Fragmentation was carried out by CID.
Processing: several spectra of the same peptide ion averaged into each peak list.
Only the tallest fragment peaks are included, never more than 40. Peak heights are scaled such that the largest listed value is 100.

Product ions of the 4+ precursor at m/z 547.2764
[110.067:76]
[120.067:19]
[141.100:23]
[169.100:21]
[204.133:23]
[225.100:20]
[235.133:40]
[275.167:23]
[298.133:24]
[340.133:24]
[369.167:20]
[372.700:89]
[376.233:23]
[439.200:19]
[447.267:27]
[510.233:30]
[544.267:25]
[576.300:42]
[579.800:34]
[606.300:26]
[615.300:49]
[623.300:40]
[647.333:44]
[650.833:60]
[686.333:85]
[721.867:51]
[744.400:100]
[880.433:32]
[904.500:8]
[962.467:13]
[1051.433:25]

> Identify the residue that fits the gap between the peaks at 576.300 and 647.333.
A gap of 71.033 fits alanine (A), residue mass 71.037.

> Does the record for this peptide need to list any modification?
No.

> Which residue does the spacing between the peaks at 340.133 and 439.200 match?
A difference of 99.067 is observed; it matches valine (V), residue mass 99.068.

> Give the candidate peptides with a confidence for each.
HSDVALPHTEAAAAAPAEATAGK - 99%

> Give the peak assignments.
y2 204.13; y3 275.17; y4 376.23; y5 447.27; y6 576.30; y7 647.33; y8 744.40; y8++ 372.70; b2 225.10; b3 340.13; b4 439.20; b5 510.23; b6 623.30; b10++ 544.27; b11++ 579.80; b12++ 615.30; b13++ 650.83; b14++ 686.33; b15++ 721.87; b12-H2O++ 606.30; a1 110.07; AP-CO internal 141.10; AP internal 169.10

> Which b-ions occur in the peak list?
b2, b3, b4, b5, b6, b10, b11, b12, b13, b14 and b15.

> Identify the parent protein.
Regulating synaptic membrane exocytosis protein 1 (Rims1, Q9JIR4), residues 412 to 434.